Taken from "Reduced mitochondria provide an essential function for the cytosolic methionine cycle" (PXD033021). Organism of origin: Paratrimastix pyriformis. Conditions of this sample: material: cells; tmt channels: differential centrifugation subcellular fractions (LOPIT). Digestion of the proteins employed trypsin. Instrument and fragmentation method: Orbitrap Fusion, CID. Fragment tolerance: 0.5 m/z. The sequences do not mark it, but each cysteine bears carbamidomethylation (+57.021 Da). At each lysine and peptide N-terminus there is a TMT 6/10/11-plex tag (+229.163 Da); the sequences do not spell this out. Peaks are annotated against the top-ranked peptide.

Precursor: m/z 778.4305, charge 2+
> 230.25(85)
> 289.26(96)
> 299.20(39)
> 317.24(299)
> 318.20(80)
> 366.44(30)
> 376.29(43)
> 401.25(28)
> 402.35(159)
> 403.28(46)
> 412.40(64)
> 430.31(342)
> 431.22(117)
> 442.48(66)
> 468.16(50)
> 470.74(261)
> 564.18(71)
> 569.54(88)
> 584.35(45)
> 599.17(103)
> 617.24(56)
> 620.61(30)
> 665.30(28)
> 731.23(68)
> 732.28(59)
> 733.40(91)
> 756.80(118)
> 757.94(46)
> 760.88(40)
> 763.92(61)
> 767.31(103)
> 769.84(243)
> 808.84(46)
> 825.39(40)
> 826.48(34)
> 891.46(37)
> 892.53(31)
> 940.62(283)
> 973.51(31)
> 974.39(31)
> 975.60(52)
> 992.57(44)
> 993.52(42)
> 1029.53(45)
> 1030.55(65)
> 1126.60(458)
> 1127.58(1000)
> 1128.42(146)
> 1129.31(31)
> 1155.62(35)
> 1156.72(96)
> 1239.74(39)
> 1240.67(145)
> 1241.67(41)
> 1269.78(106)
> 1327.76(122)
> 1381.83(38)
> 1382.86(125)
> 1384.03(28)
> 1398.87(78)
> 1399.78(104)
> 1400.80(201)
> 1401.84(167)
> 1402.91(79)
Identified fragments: 401.25 is y3, 665.30 is y5, 825.39 is y6, 1029.53 is y8, 1126.60 is y9, 1239.74 is y10, 620.61 is y10 2+, 317.24 is b1, 430.31 is b2, 584.35 is b4, 891.46 is b6, 992.57 is b7, 1155.62 is b8, 1381.83 is b10, 412.40 is b2-H2O, 974.39 is b7-H2O, 289.26 is a1, 402.35 is a2, 1127.58 is a8, 1240.67 is a9, 431.22 is b2 isotope
Likeliest peptide: SLPGFCTYLLR, secure
Formula: C69[13C]4H115N16[15N]O18S | Monoisotopic mass: 1554.8431 Da | Precursor mass error: +2.1 ppm | Explained intensity: 45% | Cleavages seen: 9 of 10 | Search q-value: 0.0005 | Protein match: Aminoacyl-histidine dipeptidase (PAPYR_5756, A0ABQ8UM35) | Organism: Paratrimastix pyriformis